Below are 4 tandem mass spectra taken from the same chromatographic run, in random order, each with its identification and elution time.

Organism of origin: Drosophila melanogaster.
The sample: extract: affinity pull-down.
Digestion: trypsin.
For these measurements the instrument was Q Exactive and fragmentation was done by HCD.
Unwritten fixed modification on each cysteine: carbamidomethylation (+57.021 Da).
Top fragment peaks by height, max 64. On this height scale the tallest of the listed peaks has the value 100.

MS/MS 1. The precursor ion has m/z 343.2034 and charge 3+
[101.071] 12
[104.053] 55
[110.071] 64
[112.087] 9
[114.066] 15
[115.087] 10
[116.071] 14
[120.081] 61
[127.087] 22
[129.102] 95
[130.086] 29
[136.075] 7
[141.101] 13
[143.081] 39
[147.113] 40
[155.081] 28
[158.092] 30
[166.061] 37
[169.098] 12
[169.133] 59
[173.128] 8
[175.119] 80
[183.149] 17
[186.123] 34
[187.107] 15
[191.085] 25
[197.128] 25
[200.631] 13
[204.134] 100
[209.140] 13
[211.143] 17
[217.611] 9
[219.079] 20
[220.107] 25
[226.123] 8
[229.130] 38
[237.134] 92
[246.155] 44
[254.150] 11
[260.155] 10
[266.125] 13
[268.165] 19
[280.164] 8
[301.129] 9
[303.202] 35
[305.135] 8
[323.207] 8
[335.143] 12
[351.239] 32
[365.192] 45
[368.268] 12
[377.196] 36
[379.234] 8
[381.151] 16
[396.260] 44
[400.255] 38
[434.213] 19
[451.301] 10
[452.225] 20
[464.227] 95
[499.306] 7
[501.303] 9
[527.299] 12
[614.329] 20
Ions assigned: 147.11 (y1) | 204.13 (y2) | 303.20 (y3) | 400.26 (y4) | 200.63 (y4++) | 501.30 (y5) | 186.12 (b2) | 396.26 (b4) | 527.30 (b5) | 129.10 (y1-H2O) | 130.09 (y1-NH3) | 187.11 (y2-NH3) | 614.33 (y6-H2O) | 169.10 (b2-NH3) | 379.23 (b4-NH3) | 368.27 (a4) | 499.31 (a5) | 254.15 (int(PVG)) | 268.17 (int(GPL)) | 104.05 (immonium M)
ID: KGPLMTPVGK
Estimated probability: 99%
tR = 56.3 min

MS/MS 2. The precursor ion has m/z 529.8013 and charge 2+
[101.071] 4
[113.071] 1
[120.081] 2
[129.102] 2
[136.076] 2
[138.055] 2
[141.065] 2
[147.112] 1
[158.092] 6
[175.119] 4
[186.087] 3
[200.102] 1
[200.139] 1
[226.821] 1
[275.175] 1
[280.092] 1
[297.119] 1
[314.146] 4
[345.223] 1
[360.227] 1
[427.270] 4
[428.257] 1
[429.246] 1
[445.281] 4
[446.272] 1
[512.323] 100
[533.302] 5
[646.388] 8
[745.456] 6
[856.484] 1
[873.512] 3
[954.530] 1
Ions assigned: 175.12 (y1) | 345.22 (y3) | 446.27 (y4) | 533.30 (y5) | 646.39 (y6) | 745.46 (y7) | 873.51 (y8) | 186.09 (b2) | 314.15 (b3) | 428.26 (y4-H2O) | 429.25 (y4-NH3) | 856.48 (y8-NH3) | 297.12 (b3-NH3) | 158.09 (a2) | 101.07 (immonium Q)
ID: NAQVLSTGLR
Estimated probability: 99%
tR = 33.6 min

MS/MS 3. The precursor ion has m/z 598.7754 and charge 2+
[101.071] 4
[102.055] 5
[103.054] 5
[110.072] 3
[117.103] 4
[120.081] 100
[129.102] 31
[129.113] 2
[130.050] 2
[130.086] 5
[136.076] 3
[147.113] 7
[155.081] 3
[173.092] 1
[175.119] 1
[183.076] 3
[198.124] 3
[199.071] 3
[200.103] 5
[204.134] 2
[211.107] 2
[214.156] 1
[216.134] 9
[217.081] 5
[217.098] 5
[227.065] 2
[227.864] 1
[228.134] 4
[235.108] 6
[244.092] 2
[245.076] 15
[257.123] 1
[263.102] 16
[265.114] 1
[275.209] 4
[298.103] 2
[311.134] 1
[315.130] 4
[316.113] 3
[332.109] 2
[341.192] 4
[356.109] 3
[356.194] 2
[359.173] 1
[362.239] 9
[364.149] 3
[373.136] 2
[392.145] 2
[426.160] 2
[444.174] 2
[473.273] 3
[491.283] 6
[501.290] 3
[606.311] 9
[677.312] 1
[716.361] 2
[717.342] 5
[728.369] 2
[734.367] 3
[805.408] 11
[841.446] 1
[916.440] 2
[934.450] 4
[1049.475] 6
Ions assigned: 147.11 (y1) | 275.21 (y2) | 362.24 (y3) | 491.28 (y4) | 606.31 (y5) | 734.37 (y6) | 805.41 (y7) | 934.45 (y8) | 1049.48 (y9) | 263.10 (b2) | 392.15 (b3) | 129.10 (y1-H2O) | 130.09 (y1-NH3) | 473.27 (y4-H2O) | 716.36 (y6-H2O) | 717.34 (y6-NH3) | 359.17 (y6-NH3++) | 916.44 (y8-H2O) | 235.11 (a2) | 364.15 (a3) | 198.12 (int(SK-H2O)) | 199.07 (int(ES-H2O)) | 200.10 (int(AQ)) | 216.13 (int(SK)) | 217.08 (int(ES)) | 227.07 (int(N(+0.98)E-H2O)) | 244.09 (int(QD)) | 245.08 (int(N(+0.98)E)) | 298.10 (int(N(+0.98)EA-H2O)) | 315.13 (int(AQD)) | 316.11 (int(N(+0.98)EA)) | 332.11 (int(DES)) | 373.14 (int(QDE)) | 444.17 (int(N(+0.98)EAQ)) | 101.07 (immonium Q) | 102.06 (immonium E) | 120.08 (immonium F)
ID: FN(+0.98)EAQDESKK
Estimated probability: 99%
tR = 11.5 min

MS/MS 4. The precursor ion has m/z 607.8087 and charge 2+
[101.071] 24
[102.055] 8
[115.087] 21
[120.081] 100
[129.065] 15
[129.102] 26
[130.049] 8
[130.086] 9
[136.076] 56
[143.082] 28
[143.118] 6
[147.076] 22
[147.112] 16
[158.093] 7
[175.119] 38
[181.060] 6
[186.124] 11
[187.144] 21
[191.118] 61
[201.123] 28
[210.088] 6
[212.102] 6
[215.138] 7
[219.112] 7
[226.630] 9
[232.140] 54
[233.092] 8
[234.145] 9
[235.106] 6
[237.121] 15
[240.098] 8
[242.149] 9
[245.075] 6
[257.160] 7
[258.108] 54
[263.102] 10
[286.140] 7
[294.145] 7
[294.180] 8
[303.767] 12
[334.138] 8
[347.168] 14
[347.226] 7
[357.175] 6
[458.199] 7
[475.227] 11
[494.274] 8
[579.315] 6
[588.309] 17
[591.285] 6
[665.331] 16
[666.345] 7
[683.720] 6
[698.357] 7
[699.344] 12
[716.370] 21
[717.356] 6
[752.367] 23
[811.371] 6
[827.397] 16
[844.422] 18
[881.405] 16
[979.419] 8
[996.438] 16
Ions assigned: 175.12 (y1) | 232.14 (y2) | 347.17 (y3) | 475.23 (y4) | 588.31 (y5) | 716.37 (y6) | 844.42 (y7) | 143.08 (b2) | 258.11 (b3) | 158.09 (y1-NH3) | 458.20 (y4-NH3) | 699.34 (y6-NH3) | 827.40 (y7-NH3) | 240.10 (b3-H2O) | 115.09 (a2) | 357.18 (int(DLQ)) | 101.07 (immonium Q)
ID: AADLQQLQN(+0.98)GR
Estimated probability: 99%
tR = 31.0 min